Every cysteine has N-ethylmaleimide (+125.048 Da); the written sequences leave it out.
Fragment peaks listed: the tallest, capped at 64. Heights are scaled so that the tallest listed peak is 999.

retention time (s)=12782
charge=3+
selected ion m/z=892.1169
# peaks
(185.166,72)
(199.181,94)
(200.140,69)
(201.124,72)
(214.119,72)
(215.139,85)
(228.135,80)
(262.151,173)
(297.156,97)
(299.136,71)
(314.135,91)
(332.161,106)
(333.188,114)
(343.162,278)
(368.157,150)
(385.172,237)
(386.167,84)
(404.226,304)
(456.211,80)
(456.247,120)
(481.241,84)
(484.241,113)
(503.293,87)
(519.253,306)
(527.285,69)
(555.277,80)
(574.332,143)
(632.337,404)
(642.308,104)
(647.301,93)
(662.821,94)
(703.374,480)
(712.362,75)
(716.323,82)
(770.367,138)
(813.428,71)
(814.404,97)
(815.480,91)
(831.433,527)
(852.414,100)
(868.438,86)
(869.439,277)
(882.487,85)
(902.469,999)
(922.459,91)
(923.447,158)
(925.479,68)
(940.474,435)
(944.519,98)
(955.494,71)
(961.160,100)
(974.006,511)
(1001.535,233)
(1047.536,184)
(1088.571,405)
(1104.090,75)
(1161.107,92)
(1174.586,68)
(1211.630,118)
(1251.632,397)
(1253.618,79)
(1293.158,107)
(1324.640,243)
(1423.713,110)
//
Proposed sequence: VNEIGEQVAPSEAVYSVAQALDAASR (very strong)
Formula: C114H184N32O42
Precursor mass error: +1.6 ppm
Explained intensity: 68%
Stretches of unproven order: V1-N2, G5-E6, P10-A13, S25-R26
Interpreted peaks: 902.469 [y9], 831.433 [y8], 703.374 [y7], 940.474 [b9], 1088.571 [y11], 632.337 [y6], 1251.632 [y12], 519.253 [y5], 404.226 [y4], 343.162 [b3], 869.439 [b8], 1324.640 [b13], 385.172 [internal-APSE], 1001.535 [y10], 262.151 [y2], 923.447 [b9-NH3], 770.367 [b7], 456.247 [b4], 333.188 [y3], 484.241 [internal-PSEAV], 1423.713 [b14], 642.308 [b6], 852.414 [b8-NH3], 814.404 [y8-NH3], 647.301 [internal-PSEAVY], 314.135 [internal-PSE], 922.459 [b9-H2O], 228.135 [internal-QV], 214.119 [b2], 813.428 [y8-H2O], 200.140 [internal-QV-CO]

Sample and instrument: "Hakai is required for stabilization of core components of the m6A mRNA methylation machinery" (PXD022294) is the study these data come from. The analysed material came from Drosophila melanogaster. Proteins were cut into peptides with trypsin. How were the spectra acquired? On Q Exactive Plus, using HCD.